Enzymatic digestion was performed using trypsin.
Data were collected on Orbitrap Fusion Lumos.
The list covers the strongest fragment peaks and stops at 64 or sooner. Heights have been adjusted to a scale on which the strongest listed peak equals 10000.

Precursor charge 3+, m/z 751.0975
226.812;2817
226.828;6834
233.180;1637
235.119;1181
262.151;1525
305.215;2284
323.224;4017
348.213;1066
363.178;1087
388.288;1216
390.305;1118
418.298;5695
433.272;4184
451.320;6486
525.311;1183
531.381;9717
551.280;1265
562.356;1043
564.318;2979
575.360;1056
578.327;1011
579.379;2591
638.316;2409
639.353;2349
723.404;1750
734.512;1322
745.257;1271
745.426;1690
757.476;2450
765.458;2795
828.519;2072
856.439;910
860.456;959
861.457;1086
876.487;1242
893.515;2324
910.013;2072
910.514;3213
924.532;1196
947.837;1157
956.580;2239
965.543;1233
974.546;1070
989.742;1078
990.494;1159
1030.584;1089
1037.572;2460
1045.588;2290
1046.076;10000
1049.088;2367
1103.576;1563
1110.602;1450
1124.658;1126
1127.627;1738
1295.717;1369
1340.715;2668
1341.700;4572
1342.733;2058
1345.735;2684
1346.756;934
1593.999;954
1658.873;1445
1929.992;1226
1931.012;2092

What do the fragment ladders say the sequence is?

The neutral mass of the precursor (m/z 751.0975, 3+) is 2250.271 Da.

The y ladder begins at 19.018 (water plus a proton) and is read from the C-terminus:
y1 451.320: +432.302 = K(+304.21)
y2 579.379: +128.059 = Q
y3 765.458: +186.079 = W
y4 893.515: +128.057 = Q
y5 1030.584: +137.069 = H
y6 1127.627: +97.043 = P
y8 1295.717: +168.090 = possibly A + P (order not shown)
The last y ion falls 955.56 short of MH+, which corresponds to residues left unassigned

b series from the N-terminal end, starting value H+ (1.007):
b1 418.298: +417.291 = L/I with the terminal +304.21
b2 531.381: +113.083 = L/I
b4 757.476: +226.095 = possibly E + P (order not shown)
b5 828.519: +71.043 = A
b6 956.580: +128.061 = Q
b8 1124.658: +168.078 = possibly A + P (order not shown)

Sequence with mass gaps: [TMTpro]-LL<gap 226.095>AQ<gap 168.078>PHQWQK[TMTpro]. L is written for L/I.

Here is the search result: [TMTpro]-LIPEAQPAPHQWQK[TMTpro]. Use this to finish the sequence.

226.095 = PE (calculated 226.095)
168.078 = PA (calculated 168.090)
Calculated mass 2250.277 Da; observed 2250.271 Da.

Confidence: 99%
Fragment ions: {"whole tag": 305.215, "internal PHQ": 363.178, "a1": 390.305, "b1": 418.298, "y1": 451.320, "b2": 531.381, "y2-NH3": 562.356, "y6^2": 564.318, "y2": 579.379, "prec-NH3^3": 745.426, "b4": 757.476, "y3": 765.458, "b5": 828.519, "y4-NH3": 876.487, "y4": 893.515, "b6": 956.580, "y5": 1030.584, "y6-NH3": 1110.602, "b8": 1124.658, "y6": 1127.627, "y8": 1295.717}